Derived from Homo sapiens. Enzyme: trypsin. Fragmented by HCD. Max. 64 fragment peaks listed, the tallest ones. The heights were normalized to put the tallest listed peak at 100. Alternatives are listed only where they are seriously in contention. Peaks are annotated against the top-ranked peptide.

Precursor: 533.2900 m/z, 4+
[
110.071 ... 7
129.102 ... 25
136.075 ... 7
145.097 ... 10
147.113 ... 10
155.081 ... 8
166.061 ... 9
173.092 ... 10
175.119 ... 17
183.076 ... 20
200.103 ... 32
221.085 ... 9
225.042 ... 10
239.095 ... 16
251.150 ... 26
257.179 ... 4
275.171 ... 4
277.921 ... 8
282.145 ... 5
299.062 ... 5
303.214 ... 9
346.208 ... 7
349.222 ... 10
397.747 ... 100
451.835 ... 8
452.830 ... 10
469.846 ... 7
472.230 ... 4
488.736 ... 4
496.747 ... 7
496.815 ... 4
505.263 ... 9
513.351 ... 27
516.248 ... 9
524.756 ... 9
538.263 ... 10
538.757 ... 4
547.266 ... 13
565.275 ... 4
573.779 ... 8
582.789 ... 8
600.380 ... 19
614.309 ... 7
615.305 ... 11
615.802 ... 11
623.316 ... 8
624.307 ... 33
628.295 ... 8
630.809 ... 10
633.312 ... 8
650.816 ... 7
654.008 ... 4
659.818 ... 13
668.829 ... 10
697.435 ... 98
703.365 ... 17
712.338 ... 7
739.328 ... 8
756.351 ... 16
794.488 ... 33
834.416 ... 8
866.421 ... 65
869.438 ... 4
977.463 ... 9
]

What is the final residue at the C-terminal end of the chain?
Arginine, written R.

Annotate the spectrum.
175.119  y1
303.214  y2
513.351  y4
257.179  y4(2+)
600.380  y5
697.435  y6
349.222  y6(2+)
794.488  y7
397.747  y7(2+)
251.150  b2
623.316  b5
834.416  b7
496.747  b9(2+)
547.266  b10(2+)
582.789  b11(2+)
633.312  b12(2+)
668.829  b13(2+)
538.263  b10-18(2+)
538.757  b10-17(2+)
573.779  b11-18(2+)
624.307  b12-18(2+)
659.818  b13-18(2+)
145.097  internal-AT-28
155.081  internal-AT-18
173.092  internal-AT
282.145  internal-PPS
110.071  immonium H

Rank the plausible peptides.
IHEKDPNSATATAPPSPLKR - 99%

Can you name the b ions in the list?
b2, b5, b7, b9, b10, b11, b12 and b13.

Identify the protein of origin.
Ras-responsive element-binding protein 1 (RREB1, Q92766), residues 146 to 165.

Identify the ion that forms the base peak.
You are looking at y7(2+) at m/z 397.747, which corresponds to the last 7 residues (PPSPLKR), charge 2+.